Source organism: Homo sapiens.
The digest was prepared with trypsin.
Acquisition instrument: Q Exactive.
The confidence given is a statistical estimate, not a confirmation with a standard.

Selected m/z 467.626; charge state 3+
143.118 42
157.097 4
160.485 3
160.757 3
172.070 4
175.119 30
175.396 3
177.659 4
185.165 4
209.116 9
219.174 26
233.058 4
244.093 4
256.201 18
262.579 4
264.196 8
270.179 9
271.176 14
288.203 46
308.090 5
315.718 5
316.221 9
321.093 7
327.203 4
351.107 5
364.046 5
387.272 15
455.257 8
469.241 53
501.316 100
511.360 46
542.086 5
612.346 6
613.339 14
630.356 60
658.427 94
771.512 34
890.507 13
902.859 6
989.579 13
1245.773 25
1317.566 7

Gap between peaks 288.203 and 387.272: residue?
The residue mass of valine (V) is 99.068, which matches the gap of 99.069.

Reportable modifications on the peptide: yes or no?
Yes, it carries methylation on K4.

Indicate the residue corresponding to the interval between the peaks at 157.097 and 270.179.
Between the peaks lies a gap of 113.082, matching leucine or isoleucine (L/I), for which the residue mass is 113.084.

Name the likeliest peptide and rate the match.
{"GVLK(+14.02)VFLENVIR": 0.90}

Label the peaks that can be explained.
mz,ion
175.119,y1
288.203,y2
387.272,y3
501.316,y4
630.356,y5
890.507,y7
989.579,y8
157.097,b2
270.179,b3
511.360,b5
658.427,b6
771.512,b7
271.176,y2-NH3
612.346,y5-H2O
244.093,internal EN
256.201,internal LK(+14.02)
327.203,internal NVI

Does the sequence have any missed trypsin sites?
No missed sites.